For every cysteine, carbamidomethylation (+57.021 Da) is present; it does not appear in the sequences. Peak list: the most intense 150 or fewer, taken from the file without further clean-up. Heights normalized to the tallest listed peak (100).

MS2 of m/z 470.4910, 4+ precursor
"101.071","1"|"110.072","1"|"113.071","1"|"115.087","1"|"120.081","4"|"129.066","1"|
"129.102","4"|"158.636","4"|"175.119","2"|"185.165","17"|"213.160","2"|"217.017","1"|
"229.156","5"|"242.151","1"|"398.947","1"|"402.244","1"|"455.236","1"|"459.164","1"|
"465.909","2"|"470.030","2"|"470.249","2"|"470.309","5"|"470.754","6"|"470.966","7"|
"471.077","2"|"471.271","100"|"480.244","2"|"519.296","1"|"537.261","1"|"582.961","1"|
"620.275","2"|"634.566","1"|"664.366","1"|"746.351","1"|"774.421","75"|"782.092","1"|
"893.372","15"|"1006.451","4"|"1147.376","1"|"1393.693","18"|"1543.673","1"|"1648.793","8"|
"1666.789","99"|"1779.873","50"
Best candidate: VLGTDGFGRSDSRENLR (90%)
PTMs: none | Chemical formula: C77H127N27O28 | Calculated monoisotopic mass: 1877.9344 Da | Intensity explained: 61% | Backbone bonds with an ion: 7 of 16 | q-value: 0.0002 | Protein: Pyruvate dehydrogenase E1 component (aceE, P0AFG9) | Residues: 823-839 | Species: Escherichia coli | Precursor neutral mass: 1877.935 Da | Residues whose order the peaks leave open: T4-D5, G6-D11, S12-E14, N15-L16
Peak annotations: Imm-F 120.081 | y1+ 175.119 | a2+ 185.165 | b2+ 213.160 | y3+ 402.244 | y14+++ 537.261 | y13-NH3++ 746.351 | y6+ 774.421 | y12+ 1393.693 | y15-H2O+ 1648.793 | y15+ 1666.789 | y16+ 1779.873

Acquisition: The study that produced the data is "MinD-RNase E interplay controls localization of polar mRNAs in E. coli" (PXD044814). Organism of origin: Escherichia coli. Proteolysis was carried out with trypsin. The mass spectrometer was Q Exactive Plus. Charge deconvolution was applied to those fragments whose charge was readable.